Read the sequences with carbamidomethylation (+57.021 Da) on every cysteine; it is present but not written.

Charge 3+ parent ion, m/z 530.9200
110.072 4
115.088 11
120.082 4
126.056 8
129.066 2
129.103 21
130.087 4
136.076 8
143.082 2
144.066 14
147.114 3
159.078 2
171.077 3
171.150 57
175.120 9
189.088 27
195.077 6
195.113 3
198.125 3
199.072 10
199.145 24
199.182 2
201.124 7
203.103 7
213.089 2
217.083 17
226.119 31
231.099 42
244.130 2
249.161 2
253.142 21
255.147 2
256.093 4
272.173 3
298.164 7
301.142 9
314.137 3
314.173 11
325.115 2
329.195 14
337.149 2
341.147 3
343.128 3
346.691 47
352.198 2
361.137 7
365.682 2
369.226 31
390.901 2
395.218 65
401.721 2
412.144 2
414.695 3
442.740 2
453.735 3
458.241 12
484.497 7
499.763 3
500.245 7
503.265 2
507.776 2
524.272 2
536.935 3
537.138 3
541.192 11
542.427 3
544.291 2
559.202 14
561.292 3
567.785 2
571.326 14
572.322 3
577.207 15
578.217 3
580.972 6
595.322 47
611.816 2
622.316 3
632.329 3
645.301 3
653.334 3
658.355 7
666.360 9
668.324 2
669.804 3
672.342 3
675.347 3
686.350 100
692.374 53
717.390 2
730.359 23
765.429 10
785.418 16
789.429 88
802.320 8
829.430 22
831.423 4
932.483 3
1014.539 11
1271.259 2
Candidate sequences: {"DTGSSEPQPPPEPPR": 0.99}
Modifications: none | Chemical formula: C67H103N19O26 | Monoisotopic mass: 1589.7322 Da | Mass error: +3.8 ppm | Matched intensity: 45% | Cleavages seen: 9 of 14 | From protein: Protein phosphatase 1 regulatory subunit 37 (PPP1R37, O75864) | Protein positions: 614-628 | Species: Homo sapiens
Peak assignments: {"159.078": "int. TG", "175.120": "y1", "189.088": "a2", "195.113": "int. PP", "198.125": "int. PQ-CO", "199.072": "b2-H2O", "217.083": "b2", "226.119": "int. PQ", "255.147": "y2-NH3", "256.093": "b3-H2O", "272.173": "y2", "298.164": "y5++", "314.137": "int. SEP", "343.128": "b4-H2O", "346.691": "y6++", "352.198": "y3-NH3", "361.137": "b4", "369.226": "y3", "395.218": "y7++", "507.776": "y9++", "559.202": "b6-H2O", "577.207": "b6", "595.322": "y5", "675.347": "y6-NH3", "692.374": "y6", "789.429": "y7", "802.320": "b8", "1014.539": "y9"}

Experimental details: Sample origin: Homo sapiens. Proteins were proteolysed with trypsin. Fragmentation = HCD.